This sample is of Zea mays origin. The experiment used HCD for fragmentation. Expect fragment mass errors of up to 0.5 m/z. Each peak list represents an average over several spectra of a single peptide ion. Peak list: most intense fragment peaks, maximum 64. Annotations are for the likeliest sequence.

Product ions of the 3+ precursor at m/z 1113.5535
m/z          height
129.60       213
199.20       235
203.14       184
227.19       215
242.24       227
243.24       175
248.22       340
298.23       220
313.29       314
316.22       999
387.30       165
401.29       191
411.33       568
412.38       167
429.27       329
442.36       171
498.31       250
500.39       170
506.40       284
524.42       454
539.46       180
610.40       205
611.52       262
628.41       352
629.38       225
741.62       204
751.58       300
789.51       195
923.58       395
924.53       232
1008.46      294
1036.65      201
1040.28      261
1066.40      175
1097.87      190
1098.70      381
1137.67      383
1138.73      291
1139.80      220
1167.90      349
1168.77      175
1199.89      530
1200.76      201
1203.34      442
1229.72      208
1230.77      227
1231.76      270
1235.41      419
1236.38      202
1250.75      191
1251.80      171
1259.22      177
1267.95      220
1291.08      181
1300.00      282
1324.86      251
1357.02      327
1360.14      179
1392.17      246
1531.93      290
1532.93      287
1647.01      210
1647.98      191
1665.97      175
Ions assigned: 248.22 is y2 +TK; 411.33 is y3 +Y; 524.42 is y4 +L; 751.58 is y6 +NI; 923.58 is y8 +GD; 1036.65 is y9 +L; 1137.67 is y10 +T; 1250.75 is y11 +L; 1531.93 is y14 +GSH; 1647.01 is y15 +D; 1040.28 is y19^2+; 1097.87 is y20^2+ +D; 1199.89 is y22^2+ +GF; 1235.41 is y23^2+ +A; 1300.00 is y24^2+ +E; 1392.17 is y26^2+ +AL; 203.14 is b2 +SD; 316.22 is b3 +L; 429.27 is b4 +L; 628.41 is b6 +QA; 741.62 is b7 +L; 506.40 is y4-H2O; 298.23 is b3-H2O; 539.46 is b5-H2O; 610.40 is b6-H2O; 401.29 is a4; 412.38 is y3 isotope; 1138.73 is y10 isotope; 1251.80 is y11 isotope; 1532.93 is y14 isotope; 1647.98 is y15 isotope
Likeliest peptide: SDLLQALEAGFDSVM[+15.9949]VDGSHLTLGDNILYTK
Estimated confidence: firm, 99%
Competing matches: n/a
Elemental formula: C146H232N36O51S | Share of listed intensity explained: 55% | Stretches of unproven order: S1-D2, G10-F11, S13-V16, G18-H20, G24-D25, N26-I27, T30-K31